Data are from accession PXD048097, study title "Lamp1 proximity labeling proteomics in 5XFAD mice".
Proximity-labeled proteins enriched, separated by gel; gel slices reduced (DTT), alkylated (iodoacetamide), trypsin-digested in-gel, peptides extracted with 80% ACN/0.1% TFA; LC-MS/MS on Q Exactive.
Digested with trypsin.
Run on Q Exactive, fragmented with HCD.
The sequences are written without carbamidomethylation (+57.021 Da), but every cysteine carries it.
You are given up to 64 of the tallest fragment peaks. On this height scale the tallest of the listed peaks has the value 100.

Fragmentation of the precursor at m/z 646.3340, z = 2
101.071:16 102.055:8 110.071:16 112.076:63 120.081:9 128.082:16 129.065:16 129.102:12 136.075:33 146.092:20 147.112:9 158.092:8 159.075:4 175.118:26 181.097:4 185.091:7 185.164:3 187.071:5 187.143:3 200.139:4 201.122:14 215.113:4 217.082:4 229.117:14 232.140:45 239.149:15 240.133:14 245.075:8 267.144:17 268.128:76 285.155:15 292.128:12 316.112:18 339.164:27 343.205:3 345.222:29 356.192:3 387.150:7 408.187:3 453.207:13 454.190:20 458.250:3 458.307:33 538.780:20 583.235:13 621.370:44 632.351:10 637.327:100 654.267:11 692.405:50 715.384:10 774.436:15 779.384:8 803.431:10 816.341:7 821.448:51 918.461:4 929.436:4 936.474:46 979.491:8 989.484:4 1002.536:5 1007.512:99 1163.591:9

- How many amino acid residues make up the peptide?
  Residue count: 11.

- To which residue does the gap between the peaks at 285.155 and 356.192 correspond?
  Delta = 71.037; match: alanine (A) (residue mass 71.037).

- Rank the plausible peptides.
  QK[Formyl]ADEAYLIGR 90%

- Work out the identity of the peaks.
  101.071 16 a1
102.055 8 imm E
110.071 16 ?
112.076 63 ?
120.081 9 ?
128.082 16 ?
129.065 16 ?
129.102 12 ?
136.075 33 imm Y
146.092 20 ?
147.112 9 ?
158.092 8 y1-NH3
159.075 4 int AD-CO
175.118 26 y1
181.097 4 ?
185.091 7 ?
185.164 3 ?
187.071 5 int AD
187.143 3 ?
200.139 4 ?
201.122 14 ?
215.113 4 y2-NH3
217.082 4 int DE-CO
229.117 14 ?
232.140 45 y2
239.149 15 ?
240.133 14 ?
245.075 8 int DE
267.144 17 b2-H2O
268.128 76 b2-NH3
285.155 15 b2
292.128 12 ?
316.112 18 int ADE
339.164 27 b3-NH3
343.205 3 ?
345.222 29 y3
356.192 3 b3
387.150 7 int ADEA
408.187 3 ?
453.207 13 b4-H2O
454.190 20 b4-NH3
458.250 3 ?
458.307 33 y4
538.780 20 ?
583.235 13 b5-NH3
621.370 44 y5
632.351 10 ?
637.327 100 precursor-H2O++
654.267 11 b6-NH3
692.405 50 y6
715.384 10 ?
774.436 15 ?
779.384 8 ?
803.431 10 y7-H2O
816.341 7 ?
821.448 51 y7
918.461 4 y8-H2O
929.436 4 b8-H2O
936.474 46 y8
979.491 8 ?
989.484 4 ?
1002.536 5 ?
1007.512 99 y9
1163.591 9 y10

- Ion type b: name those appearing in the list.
  b2 and b3.

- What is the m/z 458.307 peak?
  That's y4 at m/z 458.307, in other words the last 4 residues (LIGR), charge 1+.

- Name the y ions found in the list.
  y1, y2, y3, y4, y5, y6, y7, y8, y9 and y10.